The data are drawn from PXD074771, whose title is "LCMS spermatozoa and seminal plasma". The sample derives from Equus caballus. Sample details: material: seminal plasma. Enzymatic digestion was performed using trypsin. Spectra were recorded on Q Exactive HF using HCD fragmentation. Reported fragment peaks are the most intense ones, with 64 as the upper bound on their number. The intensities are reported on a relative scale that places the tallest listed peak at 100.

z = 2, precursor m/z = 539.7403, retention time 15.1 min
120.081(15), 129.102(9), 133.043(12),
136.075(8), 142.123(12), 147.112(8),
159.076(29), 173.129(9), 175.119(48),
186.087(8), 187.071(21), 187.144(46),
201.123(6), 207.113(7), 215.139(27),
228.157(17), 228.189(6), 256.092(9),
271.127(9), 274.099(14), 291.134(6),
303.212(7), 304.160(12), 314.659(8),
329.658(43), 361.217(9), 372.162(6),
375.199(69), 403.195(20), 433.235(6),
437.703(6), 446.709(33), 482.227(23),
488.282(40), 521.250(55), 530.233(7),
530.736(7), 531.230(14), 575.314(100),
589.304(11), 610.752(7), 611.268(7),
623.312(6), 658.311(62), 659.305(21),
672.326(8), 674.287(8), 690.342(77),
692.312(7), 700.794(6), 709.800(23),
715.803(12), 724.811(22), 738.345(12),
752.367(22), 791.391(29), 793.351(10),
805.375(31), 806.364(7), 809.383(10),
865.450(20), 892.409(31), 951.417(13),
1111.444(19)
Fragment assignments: 175.119 = y1 +R, 361.217 = y3 +SV, 521.250 = y4 +C[Carbamidomethyl], 658.311 = y5 +H, 329.658 = y5++, 805.375 = y6 +F, 403.195 = y6++, 892.409 = y7 +S, 446.709 = y7++, 482.227 = y8++ +A, 187.071 = b2 +DA, 437.703 = y7-H2O++, 256.092 = b3-H2O, 159.076 = a2, 530.736 = precursor-H2O++, 531.230 = precursor-NH3++, 120.081 = immonium F, 133.043 = immonium C(cam)
Assignment: DASFHC[Carbamidomethyl]SVR
Conf.: near certain
Precursor mass error: -0.1 ppm
Matched intensity: 37%
Bond coverage: 7 of 8
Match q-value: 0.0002
Source protein: Basal cell adhesion molecule (BCAM, A0A9L0SUV9)
Location: 251-259
Taxon: Equus caballus